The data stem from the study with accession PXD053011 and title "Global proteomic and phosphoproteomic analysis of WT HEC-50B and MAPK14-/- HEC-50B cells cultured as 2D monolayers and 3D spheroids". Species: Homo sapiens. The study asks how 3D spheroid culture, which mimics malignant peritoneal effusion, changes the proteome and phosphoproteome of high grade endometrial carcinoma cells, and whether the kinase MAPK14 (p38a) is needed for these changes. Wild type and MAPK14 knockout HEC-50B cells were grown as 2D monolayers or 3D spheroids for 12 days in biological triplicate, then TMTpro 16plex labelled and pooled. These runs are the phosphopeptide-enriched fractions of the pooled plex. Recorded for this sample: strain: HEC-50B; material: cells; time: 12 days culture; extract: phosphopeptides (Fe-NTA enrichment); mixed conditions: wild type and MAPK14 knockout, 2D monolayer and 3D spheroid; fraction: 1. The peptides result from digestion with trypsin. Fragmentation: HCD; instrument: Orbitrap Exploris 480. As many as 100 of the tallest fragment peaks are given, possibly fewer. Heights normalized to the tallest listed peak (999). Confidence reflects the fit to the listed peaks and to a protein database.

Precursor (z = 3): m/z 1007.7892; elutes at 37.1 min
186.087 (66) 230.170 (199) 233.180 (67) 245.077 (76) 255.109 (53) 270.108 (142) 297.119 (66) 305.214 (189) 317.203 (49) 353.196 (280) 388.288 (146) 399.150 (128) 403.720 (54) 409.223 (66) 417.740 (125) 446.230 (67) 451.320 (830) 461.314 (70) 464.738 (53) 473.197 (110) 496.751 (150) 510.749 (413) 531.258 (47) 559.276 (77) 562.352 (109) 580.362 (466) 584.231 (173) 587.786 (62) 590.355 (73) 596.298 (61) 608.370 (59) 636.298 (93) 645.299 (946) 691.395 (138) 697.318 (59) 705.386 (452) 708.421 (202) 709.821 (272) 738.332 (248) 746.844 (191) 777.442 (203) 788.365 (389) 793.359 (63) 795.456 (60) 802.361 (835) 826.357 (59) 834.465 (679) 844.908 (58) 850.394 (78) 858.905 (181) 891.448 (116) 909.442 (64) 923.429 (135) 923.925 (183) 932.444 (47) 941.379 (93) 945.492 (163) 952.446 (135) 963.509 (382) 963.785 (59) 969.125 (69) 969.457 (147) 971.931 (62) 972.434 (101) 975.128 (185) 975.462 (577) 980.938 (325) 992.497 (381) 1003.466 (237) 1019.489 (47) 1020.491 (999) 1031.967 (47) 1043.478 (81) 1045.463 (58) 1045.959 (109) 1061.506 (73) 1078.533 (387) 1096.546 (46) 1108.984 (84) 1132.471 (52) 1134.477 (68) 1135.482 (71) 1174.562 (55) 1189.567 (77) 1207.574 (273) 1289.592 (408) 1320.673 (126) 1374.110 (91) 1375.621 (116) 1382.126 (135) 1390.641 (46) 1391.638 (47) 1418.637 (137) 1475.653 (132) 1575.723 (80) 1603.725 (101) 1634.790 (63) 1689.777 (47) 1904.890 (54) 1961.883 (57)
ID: (+304.21)-REDEGEPGDEGQLEDEGS(+79.97)QEK(+304.21) [firm, 99%]
Modified residues: a TMTpro tag on the N-terminus, phosphorylation on S18 and a TMTpro tag on K21; Theoretical neutral mass: 3020.3381 Da; Intensity explained: 78%; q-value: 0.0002; Observed mass: 3020.346 Da; Order not fixed by the main ion series: E4-G5, G17-S18
Peak assignments:
m/z 186.087: int. GQ
m/z 245.077: int. ED
m/z 270.108: int. PGD
m/z 305.214: tag ion
m/z 353.196: b3(2+)
m/z 399.150: int. EPGD
m/z 417.740: y5-H3PO4(2+)
m/z 446.230: b5(2+)
m/z 451.320: y1
m/z 461.314: b1
m/z 510.749: b6(2+)
m/z 559.276: b7(2+)
m/z 562.352: y2-H2O
m/z 580.362: y2
m/z 584.231: int. PGDEGQ
m/z 587.786: b8(2+)
m/z 590.355: b2
m/z 636.298: b9-H2O(2+)
m/z 645.299: b9(2+)
m/z 691.395: y3-NH3
m/z 705.386: b3
m/z 708.421: y3
m/z 709.821: b10(2+)
m/z 738.332: b11(2+)
m/z 777.442: y4-H3PO4
m/z 793.359: b12-H2O(2+)
m/z 802.361: b12(2+)
m/z 834.465: y5-H3PO4
m/z 850.394: b13-NH3(2+)
m/z 858.905: b13(2+)
m/z 891.448: b5
m/z 923.429: b14(2+)
m/z 923.925: b14(2+) iso1
m/z 932.444: y5
m/z 952.446: y15-H3PO4(2+)
m/z 963.509: y6-H3PO4
m/z 971.931: b15-H2O(2+)
m/z 972.434: b15-H2O(2+) iso1
m/z 975.128: precursor-H3PO4(3+)
m/z 975.462: precursor-H3PO4(3+) iso1
m/z 980.938: b15(2+)
m/z 992.497: a6
m/z 1003.466: b6-NH3
m/z 1020.491: b6
m/z 1043.478: y6-H2O
m/z 1045.463: b16(2+)
m/z 1045.959: b16(2+) iso1
m/z 1078.533: y7-H3PO4
m/z 1174.562: b8
m/z 1207.574: y8-H3PO4
m/z 1289.592: b9
m/z 1390.641: a10
m/z 1391.638: a10 iso1
m/z 1418.637: b10
m/z 1475.653: b11
m/z 1575.723: a12
m/z 1603.725: b12
m/z 1634.790: y12-H3PO4